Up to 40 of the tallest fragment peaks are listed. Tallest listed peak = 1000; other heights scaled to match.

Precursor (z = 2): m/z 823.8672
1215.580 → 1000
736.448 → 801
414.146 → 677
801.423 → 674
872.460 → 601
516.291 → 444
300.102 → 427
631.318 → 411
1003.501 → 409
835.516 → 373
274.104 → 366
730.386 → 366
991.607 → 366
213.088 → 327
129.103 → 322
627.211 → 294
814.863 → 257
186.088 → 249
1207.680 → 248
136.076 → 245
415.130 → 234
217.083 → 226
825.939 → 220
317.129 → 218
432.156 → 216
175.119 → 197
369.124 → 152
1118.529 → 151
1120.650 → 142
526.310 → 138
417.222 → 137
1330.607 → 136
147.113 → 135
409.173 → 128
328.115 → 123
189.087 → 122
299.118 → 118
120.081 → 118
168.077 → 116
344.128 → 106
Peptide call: QGMDPDMAAVDVQNR
ID confidence: 99%
Mods: none; Error: +0.6 ppm; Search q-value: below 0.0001; Observed mass: 1645.720 Da
Fragment assignments: 168.077 = b2-H2O | 175.119 = y1 | 186.088 = b2 | 213.088 = DP internal | 299.118 = b3-H2O | 300.102 = b3-NH3 | 317.129 = b3 | 328.115 = DPD internal | 344.128 = MDP internal | 414.146 = b4-H2O | 415.130 = b4-NH3 | 417.222 = y3 | 432.156 = b4 | 516.291 = y4 | 627.211 = b6-NH3 | 631.318 = y5 | 730.386 = y6 | 801.423 = y7 | 814.863 = parent-H2O(2+) | 872.460 = y8 | 1003.501 = y9 | 1118.529 = y10 | 1215.580 = y11 | 1330.607 = y12
Apparently also in the isolation window: SEGYSEGVVPLHTLR [z=2] - 217.083 = b2 | 274.104 = b3 | 526.310 = y4 | 736.448 = y6 | 835.516 = y7 | 991.607 = y9 | 1120.650 = y10 | 1207.680 = y11

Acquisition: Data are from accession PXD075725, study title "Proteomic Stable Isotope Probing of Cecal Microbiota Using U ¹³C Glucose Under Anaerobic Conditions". The sample: organism: mouse cecal microbiota; treatment: 100% U-13C glucose labelling; medium: deoxygenated M9 medium with 0.3 g/L sodium thioglycolate; setting: anaerobic incubation. Digestion: trypsin. The mass spectrometer used was Orbitrap Fusion Lumos, with HCD as the fragmentation method.